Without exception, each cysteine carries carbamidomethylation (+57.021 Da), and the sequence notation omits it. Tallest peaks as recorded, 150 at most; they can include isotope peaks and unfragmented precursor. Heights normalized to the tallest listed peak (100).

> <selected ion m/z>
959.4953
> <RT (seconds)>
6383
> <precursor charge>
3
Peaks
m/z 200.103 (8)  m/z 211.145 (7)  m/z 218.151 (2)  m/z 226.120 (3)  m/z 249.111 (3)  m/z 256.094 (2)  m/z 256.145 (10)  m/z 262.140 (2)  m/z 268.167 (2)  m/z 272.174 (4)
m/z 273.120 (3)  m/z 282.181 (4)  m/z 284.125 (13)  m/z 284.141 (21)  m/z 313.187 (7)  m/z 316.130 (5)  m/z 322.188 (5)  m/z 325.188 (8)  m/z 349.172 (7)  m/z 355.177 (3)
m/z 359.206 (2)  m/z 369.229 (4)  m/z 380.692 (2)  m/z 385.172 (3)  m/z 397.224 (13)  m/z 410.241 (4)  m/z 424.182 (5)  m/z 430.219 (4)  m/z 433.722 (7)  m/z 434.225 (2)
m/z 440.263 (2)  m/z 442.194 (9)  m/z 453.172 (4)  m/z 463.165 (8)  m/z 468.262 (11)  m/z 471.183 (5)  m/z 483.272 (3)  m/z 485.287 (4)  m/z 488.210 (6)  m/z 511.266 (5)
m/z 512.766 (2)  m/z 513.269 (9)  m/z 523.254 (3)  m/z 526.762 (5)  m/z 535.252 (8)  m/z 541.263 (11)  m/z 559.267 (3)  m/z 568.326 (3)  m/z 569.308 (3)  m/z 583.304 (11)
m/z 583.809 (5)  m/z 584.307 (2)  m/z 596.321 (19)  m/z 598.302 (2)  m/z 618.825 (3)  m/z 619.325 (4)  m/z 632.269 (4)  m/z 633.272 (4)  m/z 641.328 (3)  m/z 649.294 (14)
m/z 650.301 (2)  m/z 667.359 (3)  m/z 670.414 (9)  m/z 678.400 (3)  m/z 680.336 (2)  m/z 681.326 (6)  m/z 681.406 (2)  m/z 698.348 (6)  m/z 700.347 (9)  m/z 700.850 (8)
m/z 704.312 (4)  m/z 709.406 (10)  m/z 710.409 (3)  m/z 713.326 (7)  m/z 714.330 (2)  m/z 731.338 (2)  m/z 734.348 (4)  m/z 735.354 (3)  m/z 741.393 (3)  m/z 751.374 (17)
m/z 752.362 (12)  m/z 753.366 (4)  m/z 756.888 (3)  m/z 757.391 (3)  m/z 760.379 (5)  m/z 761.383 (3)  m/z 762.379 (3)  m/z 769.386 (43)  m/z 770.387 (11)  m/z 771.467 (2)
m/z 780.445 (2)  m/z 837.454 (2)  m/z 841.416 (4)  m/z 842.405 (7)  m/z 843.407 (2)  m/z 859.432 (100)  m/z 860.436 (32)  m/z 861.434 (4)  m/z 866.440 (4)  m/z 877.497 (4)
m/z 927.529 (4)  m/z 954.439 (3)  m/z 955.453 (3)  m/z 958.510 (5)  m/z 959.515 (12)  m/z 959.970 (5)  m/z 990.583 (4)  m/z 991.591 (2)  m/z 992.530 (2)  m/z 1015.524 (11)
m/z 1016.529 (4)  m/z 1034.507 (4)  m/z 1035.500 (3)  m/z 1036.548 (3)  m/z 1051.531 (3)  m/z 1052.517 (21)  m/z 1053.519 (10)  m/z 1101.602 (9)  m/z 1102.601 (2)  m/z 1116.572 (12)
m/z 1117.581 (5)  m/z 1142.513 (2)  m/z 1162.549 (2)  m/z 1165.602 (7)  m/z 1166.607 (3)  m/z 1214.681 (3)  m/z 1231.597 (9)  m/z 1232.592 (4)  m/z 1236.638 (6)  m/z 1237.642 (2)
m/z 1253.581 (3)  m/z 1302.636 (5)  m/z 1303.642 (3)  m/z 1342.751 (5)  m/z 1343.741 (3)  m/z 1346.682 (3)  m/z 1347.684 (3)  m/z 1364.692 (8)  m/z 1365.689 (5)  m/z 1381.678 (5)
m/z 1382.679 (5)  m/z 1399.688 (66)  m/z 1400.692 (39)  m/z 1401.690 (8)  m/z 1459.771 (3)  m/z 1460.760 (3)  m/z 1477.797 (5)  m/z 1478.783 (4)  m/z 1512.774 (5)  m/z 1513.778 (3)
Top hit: QGSQSPLAPWIAQLPADTGVPLNWSDK (confidence 99%)
Molecular formula: C130H198N34O40
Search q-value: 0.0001
Protein: SET domain-containing protein (CHLRE_08g368700v5, A0A2K3DH51)
Species: Chlamydomonas reinhardtii
Measured neutral mass: 2875.464 Da
Ions assigned:
262.14	y(2)
349.17	y(3)
535.25	y(4)
649.29	y(5)
762.38	y(6)
859.43	y(7)
430.22	y(7)²⁺
1015.52	y(9)
1116.57	y(10)
1231.60	y(11)
1302.64	y(12)
1399.69	y(13)
700.35	y(13)²⁺
1512.77	y(14)
756.89	y(14)²⁺
273.12	b(3)
488.21	b(5)
698.35	b(7)
769.39	b(8)
866.44	b(9)
1052.52	b(10)
1165.60	b(11)
1236.64	b(12)
1364.69	b(13)
632.27	y(5)-NH3
841.42	y(7)-H2O
842.41	y(7)-NH3
1381.68	y(13)-H2O
256.09	b(3)-NH3
471.18	b(5)-NH3
680.34	b(7)-H2O
681.33	b(7)-NH3
751.37	b(8)-H2O
752.36	b(8)-NH3
1034.51	b(10)-H2O
1346.68	b(13)-H2O
1459.77	b(14)-H2O
1460.76	b(14)-NH3
741.39	a(8)
200.10	AQ internal
211.15	PL internal
256.15	PW-CO internal
282.18	PLA internal
284.13	PAD internal
284.14	PW internal
313.19	IAQ internal
325.19	PLN internal
355.18	APW internal
385.17	PADT internal
397.22	PWI internal
410.24	AQLP internal
442.19	PADTG internal
468.26	LAPW internal
511.27	PLNW internal
541.26	PADTGV internal
596.32	PWIAQ internal
598.30	PLNWS internal
678.40	PLAPWI internal
709.41	PWIAQL internal
713.33	PLNWSD internal
650.30	y(5) 13C
700.85	y(13)²⁺ 13C
710.41	PWIAQL internal 13C
714.33	PLNWSD internal 13C
753.37	b(8)-NH3 13C
757.39	y(14)²⁺ 13C
770.39	b(8) 13C
843.41	y(7)-NH3 13C
860.44	y(7) 13C
861.43	y(7) 13C2
1016.53	y(9) 13C
1053.52	b(10) 13C
1117.58	y(10) 13C
1166.61	b(11) 13C
1232.59	y(11) 13C
1237.64	b(12) 13C
1303.64	y(12) 13C
1347.68	b(13)-H2O 13C
1365.69	b(13) 13C
1382.68	y(13)-H2O 13C
1400.69	y(13) 13C
1401.69	y(13) 13C2
1513.78	y(14) 13C

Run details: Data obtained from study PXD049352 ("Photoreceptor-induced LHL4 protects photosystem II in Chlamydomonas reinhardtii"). Species: Chlamydomonas reinhardtii. The protease here was trypsin. Mass spectrometer: Orbitrap Exploris 480.